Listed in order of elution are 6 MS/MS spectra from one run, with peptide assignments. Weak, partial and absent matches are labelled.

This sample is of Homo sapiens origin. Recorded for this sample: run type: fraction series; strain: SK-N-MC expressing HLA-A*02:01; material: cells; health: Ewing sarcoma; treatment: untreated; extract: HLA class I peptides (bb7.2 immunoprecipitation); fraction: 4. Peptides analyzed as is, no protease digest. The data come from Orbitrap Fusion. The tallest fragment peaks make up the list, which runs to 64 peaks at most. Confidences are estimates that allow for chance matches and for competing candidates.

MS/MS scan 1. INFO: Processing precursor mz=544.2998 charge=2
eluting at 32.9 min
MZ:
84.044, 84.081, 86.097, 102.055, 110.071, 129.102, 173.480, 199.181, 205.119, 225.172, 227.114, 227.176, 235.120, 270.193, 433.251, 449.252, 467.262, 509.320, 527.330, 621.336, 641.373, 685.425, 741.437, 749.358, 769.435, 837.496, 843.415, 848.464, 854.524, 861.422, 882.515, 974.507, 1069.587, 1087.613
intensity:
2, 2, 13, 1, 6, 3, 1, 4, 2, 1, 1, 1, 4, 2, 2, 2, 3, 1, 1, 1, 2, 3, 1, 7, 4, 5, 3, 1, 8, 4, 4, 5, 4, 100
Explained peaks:
m/z 467.26: y4
m/z 861.42: y7
m/z 974.51: y8
m/z 227.18: b2
m/z 621.34: b5
m/z 449.25: y4-H2O
m/z 843.42: y7-H2O
m/z 199.18: a2
m/z 84.04: imm(E-H2O)
m/z 86.10: imm(L/I)
m/z 102.06: imm(E)
m/z 110.07: imm(H)
Top hit: ILEQHPHTL (confidence 90%)
Elemental formula: C49H78N14O14
Cleavages seen: 3 of 8
Probably co-isolated: RLKENQISV, 2+, precursor 543.82. Ions: y2 205.12, b2 270.19, b4 527.33, b5 641.37, b6 769.44, b7 882.52

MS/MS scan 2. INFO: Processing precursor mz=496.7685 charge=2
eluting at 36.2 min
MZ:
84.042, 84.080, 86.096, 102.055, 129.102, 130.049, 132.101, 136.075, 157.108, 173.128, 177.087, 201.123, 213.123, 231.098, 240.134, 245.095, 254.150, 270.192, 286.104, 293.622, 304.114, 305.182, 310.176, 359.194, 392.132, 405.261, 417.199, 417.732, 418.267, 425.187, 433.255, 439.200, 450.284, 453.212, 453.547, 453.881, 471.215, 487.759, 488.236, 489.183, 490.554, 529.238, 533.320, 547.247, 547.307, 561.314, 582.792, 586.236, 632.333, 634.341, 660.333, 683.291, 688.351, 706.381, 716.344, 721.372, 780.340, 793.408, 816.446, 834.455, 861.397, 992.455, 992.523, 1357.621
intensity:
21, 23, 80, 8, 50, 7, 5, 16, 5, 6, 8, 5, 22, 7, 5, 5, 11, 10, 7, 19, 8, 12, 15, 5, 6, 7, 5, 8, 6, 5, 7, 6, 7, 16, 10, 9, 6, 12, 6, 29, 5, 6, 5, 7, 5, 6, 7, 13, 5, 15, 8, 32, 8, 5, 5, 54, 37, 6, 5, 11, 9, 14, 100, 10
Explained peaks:
m/z 177.09: y2
m/z 305.18: y3
m/z 418.27: y4
m/z 547.31: y5
m/z 634.34: y6
m/z 721.37: y7
m/z 834.46: y8
m/z 417.73: y8++
m/z 359.19: b4
m/z 688.35: b7
m/z 816.45: b8
m/z 254.15: b3-H2O
m/z 487.76: p-H2O++
m/z 992.52: p
m/z 286.10: int. SSE-H2O
m/z 304.11: int. SSE
m/z 417.20: int. ISSE
m/z 84.08: imm(K-NH3)
m/z 86.10: imm(L/I)
m/z 102.06: imm(E)
Top hit: GTISSEIKSA (confidence 99%)
Elemental formula: C41H73N11O17
Cleavages seen: 7 of 9

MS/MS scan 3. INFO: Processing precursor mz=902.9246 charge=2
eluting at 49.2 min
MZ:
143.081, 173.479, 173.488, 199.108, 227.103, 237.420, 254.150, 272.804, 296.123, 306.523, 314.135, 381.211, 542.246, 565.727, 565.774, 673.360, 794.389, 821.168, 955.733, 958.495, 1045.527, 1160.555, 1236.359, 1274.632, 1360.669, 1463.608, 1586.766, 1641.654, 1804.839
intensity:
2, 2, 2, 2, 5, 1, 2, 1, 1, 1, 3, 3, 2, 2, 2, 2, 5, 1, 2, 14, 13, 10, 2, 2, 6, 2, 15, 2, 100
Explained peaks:
m/z 673.36: y7
m/z 958.50: y10
m/z 1045.53: y11
m/z 1160.56: y12
m/z 1360.67: y14
m/z 1586.77: y16
m/z 1804.84: p
m/z 254.15: int. PGV
m/z 296.12: int. PES-H2O
m/z 314.14: int. PES
m/z 542.25: int. PESLD
Top hit: SMPESLDSPTSGRPGVTS (confidence 90%)
Elemental formula: C73H121N21O30S
Cleavages seen: 6 of 17

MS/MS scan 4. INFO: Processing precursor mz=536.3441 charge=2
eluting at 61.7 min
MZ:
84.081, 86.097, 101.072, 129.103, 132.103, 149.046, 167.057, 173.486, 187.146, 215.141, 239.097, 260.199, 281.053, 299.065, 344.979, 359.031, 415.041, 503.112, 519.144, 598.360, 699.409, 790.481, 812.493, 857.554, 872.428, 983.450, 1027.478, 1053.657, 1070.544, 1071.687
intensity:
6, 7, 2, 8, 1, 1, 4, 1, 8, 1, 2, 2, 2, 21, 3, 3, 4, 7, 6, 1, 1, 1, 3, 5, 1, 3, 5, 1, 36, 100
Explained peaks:
m/z 132.10: y1
m/z 260.20: y2
m/z 857.55: y7
m/z 215.14: b2
m/z 699.41: b6
m/z 812.49: b7
m/z 187.15: a2
m/z 1071.69: p
m/z 84.08: imm(K-NH3)
m/z 86.10: imm(L/I)
m/z 101.07: imm(Q)
Top hit: LTKDQLIKI (confidence 70%) or TLQDKLLKL (confidence 10%)

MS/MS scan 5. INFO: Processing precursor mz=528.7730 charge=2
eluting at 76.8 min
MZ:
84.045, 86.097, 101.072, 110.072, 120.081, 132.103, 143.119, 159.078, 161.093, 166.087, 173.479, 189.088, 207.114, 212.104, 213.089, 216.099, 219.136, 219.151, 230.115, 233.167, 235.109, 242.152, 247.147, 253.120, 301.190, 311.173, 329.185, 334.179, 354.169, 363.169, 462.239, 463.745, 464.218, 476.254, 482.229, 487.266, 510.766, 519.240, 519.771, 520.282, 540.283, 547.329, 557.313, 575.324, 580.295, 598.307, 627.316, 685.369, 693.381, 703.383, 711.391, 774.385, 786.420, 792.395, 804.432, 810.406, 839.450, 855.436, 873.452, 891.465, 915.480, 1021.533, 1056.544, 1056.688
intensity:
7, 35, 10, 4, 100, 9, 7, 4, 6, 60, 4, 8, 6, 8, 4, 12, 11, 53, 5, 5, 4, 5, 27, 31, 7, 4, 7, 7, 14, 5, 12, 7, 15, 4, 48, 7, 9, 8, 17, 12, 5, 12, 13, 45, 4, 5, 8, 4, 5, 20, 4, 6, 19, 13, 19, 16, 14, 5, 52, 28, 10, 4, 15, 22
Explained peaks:
m/z 166.09: y1
m/z 253.12: y2
m/z 354.17: y3
m/z 482.23: y4
m/z 810.41: y8
m/z 247.15: b2
m/z 334.18: b3
m/z 462.24: b5
m/z 575.32: b6
m/z 703.38: b7
m/z 804.43: b8
m/z 891.47: b9
m/z 235.11: y2-H2O
m/z 464.22: y4-H2O
m/z 792.40: y8-H2O
m/z 557.31: b6-H2O
m/z 685.37: b7-H2O
m/z 786.42: b8-H2O
m/z 873.45: b9-H2O
m/z 219.15: a2
m/z 547.33: a6
m/z 519.77: p-H2O++
m/z 1056.54: p
m/z 159.08: int. SA
m/z 161.09: int. TS-CO
m/z 189.09: int. TS
m/z 212.10: int. QT-H2O
m/z 216.10: int. SAG
m/z 230.12: int. QT
m/z 242.15: int. IQ
m/z 329.19: int. SAGI
m/z 84.05: imm(Q-NH3)
m/z 86.10: imm(L/I)
m/z 101.07: imm(Q)
m/z 120.08: imm(F)
Top hit: FVSAGIQTSF (confidence 99%)
Elemental formula: C49H73N11O15
Cleavages seen: 7 of 9

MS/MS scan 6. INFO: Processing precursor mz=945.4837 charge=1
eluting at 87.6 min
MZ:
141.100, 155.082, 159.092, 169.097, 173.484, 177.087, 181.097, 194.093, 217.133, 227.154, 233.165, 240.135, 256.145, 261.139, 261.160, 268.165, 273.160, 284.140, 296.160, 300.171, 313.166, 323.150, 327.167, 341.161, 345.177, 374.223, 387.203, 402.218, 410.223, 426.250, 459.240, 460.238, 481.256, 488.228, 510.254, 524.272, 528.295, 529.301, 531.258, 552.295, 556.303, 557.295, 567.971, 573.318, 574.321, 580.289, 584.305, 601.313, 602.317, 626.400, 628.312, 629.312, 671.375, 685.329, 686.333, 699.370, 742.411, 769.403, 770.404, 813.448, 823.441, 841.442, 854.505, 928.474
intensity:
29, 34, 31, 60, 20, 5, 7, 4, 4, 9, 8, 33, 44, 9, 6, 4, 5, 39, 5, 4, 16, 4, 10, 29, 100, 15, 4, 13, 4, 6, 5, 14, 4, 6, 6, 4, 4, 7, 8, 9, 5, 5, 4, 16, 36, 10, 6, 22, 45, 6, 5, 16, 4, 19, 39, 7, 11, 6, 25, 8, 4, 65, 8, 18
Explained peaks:
m/z 177.09: y2
m/z 345.18: y4
m/z 531.26: y5
m/z 628.31: y6
m/z 685.33: y7
m/z 261.16: b2
m/z 601.31: b5
m/z 769.40: b7
m/z 327.17: y4-H2O
m/z 233.17: a2
m/z 573.32: a5
m/z 240.14: int. PAA
m/z 268.17: int. LGP
m/z 341.16: int. GPW
m/z 159.09: imm(W)
Top hit: FLGPWPAAS (confidence 99%)
Elemental formula: C47H64N10O11
Cleavages seen: 5 of 8